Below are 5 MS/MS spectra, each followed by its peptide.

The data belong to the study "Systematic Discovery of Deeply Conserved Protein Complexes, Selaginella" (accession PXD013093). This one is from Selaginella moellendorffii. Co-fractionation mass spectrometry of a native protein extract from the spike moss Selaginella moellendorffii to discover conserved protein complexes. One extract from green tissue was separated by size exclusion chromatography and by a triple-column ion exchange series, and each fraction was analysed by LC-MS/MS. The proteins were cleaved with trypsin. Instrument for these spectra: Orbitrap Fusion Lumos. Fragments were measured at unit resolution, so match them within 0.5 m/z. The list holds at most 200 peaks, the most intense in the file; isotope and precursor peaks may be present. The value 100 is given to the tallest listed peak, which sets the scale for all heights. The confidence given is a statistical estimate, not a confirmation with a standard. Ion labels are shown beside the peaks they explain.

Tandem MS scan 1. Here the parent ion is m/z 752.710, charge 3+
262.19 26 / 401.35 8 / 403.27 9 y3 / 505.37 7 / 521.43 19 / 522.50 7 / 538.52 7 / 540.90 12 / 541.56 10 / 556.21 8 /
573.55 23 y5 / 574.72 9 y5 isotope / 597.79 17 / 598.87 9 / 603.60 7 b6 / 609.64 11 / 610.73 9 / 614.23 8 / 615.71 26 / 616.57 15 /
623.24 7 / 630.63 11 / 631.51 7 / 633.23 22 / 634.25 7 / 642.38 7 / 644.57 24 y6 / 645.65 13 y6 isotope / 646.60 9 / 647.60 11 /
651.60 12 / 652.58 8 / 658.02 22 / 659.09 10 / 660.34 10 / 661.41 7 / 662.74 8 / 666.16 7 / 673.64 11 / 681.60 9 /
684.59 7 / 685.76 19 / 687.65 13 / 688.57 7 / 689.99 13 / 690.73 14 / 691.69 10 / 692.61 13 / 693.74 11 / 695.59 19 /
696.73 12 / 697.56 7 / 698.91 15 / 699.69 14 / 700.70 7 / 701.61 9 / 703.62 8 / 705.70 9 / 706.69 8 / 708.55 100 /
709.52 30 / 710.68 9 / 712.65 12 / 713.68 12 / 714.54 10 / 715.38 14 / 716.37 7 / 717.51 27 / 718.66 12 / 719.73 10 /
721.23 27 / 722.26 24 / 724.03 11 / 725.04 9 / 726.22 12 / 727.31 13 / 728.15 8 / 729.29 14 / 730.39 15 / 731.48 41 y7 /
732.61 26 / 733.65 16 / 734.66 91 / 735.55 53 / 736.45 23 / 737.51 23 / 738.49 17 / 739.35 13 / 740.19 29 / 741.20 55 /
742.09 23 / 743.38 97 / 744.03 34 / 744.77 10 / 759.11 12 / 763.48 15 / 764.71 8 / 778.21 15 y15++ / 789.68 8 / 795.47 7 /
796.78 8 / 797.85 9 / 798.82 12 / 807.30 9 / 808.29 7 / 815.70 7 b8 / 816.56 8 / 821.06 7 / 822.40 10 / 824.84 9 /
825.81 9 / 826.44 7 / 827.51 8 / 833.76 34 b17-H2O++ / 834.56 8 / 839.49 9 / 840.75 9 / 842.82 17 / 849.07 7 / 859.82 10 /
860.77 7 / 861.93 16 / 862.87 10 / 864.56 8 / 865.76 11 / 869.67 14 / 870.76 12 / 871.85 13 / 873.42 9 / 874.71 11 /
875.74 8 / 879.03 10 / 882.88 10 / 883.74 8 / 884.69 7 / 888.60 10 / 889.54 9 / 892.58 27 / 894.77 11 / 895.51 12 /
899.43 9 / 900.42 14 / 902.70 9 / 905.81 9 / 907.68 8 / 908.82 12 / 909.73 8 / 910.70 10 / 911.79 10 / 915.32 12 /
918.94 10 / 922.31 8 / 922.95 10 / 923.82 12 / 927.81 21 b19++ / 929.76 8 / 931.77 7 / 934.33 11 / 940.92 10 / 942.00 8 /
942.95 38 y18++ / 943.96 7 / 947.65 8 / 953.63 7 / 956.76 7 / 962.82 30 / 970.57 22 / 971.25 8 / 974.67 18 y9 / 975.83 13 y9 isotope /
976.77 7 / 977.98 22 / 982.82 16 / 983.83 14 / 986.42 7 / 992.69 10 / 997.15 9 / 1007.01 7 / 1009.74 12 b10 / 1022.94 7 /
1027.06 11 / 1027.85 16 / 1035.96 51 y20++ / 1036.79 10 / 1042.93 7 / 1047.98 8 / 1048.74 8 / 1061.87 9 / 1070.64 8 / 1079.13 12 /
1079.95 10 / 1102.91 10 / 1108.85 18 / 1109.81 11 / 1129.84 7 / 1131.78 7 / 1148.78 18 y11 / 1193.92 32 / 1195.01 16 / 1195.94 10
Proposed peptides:
#1 VSDATEVLHGVSSNESAGLEVR	99%
PTMs: none
Formula: C93H154N28O37
Explained intensity: 12%
Residues whose order the peaks leave open: V1-S2, D3-A4, T5-E6, H9-G10, N14-E15, G18-L19, E20-R22

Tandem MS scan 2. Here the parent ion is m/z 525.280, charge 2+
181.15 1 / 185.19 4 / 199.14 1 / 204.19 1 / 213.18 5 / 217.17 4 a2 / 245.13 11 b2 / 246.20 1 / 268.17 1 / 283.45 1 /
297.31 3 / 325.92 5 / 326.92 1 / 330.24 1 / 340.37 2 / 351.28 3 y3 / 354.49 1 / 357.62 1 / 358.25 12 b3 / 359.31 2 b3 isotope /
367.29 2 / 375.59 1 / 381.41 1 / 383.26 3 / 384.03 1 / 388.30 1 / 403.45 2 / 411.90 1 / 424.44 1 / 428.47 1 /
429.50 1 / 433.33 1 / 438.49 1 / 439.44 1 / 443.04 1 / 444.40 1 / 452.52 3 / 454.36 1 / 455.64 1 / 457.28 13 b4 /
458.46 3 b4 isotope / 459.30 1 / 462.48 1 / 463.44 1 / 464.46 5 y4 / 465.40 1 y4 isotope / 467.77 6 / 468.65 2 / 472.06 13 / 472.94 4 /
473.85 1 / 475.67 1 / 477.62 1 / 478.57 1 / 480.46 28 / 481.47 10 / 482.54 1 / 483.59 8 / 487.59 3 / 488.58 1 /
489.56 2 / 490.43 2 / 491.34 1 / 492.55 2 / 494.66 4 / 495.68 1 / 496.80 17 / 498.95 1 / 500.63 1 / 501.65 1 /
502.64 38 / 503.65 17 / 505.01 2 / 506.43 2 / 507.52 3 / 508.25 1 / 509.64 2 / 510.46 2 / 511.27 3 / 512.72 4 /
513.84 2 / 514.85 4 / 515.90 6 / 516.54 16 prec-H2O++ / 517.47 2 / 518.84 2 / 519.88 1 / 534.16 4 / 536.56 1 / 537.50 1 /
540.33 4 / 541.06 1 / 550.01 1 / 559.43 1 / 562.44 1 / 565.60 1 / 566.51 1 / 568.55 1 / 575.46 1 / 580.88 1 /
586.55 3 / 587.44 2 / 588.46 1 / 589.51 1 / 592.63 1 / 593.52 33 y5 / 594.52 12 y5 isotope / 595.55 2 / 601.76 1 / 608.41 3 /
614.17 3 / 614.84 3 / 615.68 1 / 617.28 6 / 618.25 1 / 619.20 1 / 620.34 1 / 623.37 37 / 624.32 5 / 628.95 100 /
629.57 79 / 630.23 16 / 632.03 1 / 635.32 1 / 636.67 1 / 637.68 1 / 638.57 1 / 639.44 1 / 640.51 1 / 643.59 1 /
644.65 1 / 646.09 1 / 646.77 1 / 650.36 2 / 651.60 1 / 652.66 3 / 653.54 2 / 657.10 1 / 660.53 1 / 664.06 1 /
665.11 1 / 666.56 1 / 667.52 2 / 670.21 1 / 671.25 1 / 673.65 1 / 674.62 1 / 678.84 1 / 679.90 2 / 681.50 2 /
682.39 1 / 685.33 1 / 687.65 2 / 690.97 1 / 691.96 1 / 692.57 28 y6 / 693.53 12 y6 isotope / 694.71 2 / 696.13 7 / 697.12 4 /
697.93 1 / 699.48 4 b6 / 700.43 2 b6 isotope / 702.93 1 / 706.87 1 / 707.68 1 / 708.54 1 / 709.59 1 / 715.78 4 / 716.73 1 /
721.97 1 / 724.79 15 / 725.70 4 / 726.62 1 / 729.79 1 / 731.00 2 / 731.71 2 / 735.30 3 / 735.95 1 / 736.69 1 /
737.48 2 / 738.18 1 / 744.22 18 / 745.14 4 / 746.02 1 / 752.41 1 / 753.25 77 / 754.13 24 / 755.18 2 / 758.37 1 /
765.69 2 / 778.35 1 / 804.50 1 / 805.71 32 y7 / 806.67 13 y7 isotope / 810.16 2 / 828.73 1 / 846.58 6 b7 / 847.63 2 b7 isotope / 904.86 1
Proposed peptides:
#1 DELVELFGK	99%
PTMs: none
Formula: C48H76N10O16
Explained intensity: 22%
Protein's organism: Selaginella moellendorffii
Residues whose order the peaks leave open: D1-E2, G8-K9

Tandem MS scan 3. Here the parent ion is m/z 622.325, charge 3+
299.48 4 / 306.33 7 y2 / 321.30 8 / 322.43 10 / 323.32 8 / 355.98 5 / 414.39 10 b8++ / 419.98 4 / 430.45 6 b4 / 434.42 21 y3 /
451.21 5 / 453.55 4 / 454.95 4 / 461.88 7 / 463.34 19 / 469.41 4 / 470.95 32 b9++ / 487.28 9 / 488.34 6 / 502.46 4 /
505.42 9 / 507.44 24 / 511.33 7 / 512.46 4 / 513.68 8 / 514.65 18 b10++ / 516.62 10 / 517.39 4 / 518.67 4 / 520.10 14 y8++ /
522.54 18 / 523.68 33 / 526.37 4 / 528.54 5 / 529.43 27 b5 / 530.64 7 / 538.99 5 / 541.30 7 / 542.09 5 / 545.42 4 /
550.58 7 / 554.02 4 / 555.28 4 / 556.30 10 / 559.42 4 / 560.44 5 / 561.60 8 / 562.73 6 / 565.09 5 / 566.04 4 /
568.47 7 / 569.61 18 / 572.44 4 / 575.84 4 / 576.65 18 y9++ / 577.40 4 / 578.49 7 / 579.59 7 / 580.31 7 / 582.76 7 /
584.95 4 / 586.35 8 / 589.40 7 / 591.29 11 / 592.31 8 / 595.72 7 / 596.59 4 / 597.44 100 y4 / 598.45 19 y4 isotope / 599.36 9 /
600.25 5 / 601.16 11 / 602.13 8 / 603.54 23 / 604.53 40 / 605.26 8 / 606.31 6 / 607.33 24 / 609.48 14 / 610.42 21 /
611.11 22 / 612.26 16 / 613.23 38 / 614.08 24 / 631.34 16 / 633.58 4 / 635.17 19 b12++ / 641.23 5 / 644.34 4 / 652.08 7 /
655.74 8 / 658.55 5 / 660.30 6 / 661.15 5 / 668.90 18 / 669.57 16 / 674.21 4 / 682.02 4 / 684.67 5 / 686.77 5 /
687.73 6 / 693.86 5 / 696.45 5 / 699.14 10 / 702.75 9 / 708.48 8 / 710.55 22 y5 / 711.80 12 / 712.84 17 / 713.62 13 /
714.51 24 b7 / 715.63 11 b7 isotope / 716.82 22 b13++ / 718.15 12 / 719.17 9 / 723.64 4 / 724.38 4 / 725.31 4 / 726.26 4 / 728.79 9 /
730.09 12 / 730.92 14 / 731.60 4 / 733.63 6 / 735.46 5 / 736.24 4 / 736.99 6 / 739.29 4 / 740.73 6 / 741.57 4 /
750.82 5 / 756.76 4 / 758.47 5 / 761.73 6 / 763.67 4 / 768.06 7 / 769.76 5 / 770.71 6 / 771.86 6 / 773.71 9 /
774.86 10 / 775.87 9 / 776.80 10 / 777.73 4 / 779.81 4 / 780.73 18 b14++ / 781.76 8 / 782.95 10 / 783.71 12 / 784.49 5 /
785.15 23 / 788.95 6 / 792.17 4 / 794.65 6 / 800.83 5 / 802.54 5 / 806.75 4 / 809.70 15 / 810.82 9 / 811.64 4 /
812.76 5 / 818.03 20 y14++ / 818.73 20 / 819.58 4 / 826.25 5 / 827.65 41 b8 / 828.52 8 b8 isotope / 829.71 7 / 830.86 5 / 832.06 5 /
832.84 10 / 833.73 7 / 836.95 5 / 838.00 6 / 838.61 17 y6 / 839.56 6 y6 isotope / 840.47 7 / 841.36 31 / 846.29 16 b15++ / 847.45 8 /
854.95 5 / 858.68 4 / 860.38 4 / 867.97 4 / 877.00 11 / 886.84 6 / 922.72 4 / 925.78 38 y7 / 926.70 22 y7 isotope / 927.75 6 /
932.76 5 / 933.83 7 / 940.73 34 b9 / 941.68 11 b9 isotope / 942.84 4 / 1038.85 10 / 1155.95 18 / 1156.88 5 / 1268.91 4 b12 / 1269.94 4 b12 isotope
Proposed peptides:
#1 TEAQVGQLISQLYQMR	99%
PTMs: none
Formula: C80H133N23O26S
Explained intensity: 30%
Residues whose order the peaks leave open: T1-E2, A3-Q4, G6-Q7

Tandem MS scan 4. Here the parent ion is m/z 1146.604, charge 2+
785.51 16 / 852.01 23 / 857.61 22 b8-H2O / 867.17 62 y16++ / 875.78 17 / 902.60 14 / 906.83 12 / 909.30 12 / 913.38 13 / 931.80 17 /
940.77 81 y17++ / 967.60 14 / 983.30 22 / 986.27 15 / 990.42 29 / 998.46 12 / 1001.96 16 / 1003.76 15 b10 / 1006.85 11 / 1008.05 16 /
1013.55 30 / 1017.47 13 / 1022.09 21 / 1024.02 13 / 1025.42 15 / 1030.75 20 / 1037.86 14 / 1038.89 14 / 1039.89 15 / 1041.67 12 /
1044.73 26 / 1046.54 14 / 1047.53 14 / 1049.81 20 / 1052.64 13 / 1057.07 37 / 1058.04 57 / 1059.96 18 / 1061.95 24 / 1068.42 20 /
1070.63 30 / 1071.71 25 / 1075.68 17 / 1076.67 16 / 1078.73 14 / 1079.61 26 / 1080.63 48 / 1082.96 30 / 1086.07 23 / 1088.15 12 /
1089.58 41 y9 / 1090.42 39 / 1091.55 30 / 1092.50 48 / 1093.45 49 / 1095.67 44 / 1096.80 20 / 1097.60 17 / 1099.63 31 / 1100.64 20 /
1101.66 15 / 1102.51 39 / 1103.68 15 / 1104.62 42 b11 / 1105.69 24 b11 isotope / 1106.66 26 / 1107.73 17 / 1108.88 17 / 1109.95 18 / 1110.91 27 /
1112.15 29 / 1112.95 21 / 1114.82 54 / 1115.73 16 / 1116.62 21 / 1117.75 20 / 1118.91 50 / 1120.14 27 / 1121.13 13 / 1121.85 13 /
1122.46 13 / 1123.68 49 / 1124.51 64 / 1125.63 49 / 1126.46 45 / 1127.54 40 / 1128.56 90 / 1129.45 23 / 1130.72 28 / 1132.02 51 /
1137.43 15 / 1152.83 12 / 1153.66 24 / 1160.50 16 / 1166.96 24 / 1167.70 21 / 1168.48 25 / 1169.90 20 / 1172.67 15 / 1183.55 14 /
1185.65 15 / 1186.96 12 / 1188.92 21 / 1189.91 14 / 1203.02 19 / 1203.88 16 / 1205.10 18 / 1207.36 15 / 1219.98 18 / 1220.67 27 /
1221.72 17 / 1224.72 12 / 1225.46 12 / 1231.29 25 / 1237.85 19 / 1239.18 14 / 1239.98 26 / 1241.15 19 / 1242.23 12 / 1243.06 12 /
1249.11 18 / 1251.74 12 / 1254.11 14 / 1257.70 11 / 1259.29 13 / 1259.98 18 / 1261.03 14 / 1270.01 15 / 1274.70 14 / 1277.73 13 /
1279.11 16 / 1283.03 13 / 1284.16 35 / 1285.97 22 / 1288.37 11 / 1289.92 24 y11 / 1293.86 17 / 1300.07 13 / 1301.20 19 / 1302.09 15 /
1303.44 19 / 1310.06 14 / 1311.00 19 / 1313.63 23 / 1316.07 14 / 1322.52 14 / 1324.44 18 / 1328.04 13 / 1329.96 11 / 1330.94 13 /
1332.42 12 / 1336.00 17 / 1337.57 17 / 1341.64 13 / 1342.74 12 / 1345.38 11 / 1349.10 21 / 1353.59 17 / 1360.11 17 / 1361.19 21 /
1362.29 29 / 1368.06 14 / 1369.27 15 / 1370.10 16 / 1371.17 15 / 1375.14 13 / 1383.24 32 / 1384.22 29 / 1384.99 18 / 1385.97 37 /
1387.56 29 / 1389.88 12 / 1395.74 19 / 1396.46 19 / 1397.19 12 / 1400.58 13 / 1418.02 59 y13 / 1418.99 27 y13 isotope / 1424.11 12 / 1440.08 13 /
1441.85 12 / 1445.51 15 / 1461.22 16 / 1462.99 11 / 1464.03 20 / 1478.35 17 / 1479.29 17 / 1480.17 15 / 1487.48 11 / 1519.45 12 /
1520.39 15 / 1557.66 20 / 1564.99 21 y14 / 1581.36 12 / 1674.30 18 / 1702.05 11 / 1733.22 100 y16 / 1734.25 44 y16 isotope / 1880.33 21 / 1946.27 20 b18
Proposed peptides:
#1 DVVVFPAFGATVQEMQLLAEK	99%
PTMs: none
Formula: C105H166N24O31S
Explained intensity: 13%
Residues whose order the peaks leave open: D1-V4, P6-A7, G9-A10, Q13-L18, A19-K21

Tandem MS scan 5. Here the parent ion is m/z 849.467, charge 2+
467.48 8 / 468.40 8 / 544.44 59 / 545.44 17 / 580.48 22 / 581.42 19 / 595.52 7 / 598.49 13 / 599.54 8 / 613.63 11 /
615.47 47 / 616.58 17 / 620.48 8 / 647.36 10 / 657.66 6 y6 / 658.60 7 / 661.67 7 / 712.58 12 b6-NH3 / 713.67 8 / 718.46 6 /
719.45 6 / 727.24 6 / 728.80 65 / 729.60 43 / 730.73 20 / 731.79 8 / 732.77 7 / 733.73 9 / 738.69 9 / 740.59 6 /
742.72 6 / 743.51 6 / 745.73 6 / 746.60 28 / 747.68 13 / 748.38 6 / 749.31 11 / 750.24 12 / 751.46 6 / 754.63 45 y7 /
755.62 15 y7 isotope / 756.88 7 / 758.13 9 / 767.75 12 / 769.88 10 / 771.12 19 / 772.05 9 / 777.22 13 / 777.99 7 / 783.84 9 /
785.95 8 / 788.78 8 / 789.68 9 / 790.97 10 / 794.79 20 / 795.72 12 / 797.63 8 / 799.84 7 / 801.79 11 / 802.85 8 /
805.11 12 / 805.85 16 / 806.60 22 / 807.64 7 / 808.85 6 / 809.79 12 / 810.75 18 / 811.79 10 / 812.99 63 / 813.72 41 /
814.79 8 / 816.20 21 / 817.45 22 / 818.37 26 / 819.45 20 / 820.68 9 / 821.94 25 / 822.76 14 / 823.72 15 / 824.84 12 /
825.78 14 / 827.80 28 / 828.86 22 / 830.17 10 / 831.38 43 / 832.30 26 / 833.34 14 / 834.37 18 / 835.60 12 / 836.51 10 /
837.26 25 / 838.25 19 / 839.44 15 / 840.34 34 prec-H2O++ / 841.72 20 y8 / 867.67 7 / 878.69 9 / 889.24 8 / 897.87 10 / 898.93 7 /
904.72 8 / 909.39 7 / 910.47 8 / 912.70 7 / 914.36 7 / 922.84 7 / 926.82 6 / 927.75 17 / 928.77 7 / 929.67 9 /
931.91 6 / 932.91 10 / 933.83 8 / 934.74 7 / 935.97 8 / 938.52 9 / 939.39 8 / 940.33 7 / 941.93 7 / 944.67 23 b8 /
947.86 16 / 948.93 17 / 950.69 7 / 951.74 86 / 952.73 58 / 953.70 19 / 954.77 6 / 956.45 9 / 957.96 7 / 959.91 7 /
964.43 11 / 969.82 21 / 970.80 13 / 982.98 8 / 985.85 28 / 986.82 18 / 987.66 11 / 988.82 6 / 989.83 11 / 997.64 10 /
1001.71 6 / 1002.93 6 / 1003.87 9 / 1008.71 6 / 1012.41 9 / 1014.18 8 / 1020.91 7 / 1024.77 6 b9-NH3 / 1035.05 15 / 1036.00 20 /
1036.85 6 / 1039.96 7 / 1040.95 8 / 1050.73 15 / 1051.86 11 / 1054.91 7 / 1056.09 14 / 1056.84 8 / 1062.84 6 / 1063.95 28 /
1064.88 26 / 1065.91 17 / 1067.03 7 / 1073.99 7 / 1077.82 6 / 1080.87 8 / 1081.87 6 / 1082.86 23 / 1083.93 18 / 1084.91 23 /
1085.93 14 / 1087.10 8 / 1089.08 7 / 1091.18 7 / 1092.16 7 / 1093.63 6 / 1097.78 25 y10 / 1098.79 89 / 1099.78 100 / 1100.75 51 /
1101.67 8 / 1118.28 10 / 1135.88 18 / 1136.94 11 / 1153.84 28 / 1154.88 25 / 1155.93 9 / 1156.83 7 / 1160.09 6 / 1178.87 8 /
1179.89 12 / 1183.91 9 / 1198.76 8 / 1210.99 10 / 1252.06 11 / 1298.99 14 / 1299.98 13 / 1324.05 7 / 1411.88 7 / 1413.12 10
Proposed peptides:
#1 FNLLLQQSPPLNEGK	90%
PTMs: none
Formula: C77H124N20O23
Explained intensity: 6%
Residues whose order the peaks leave open: F1-L5, P10-K15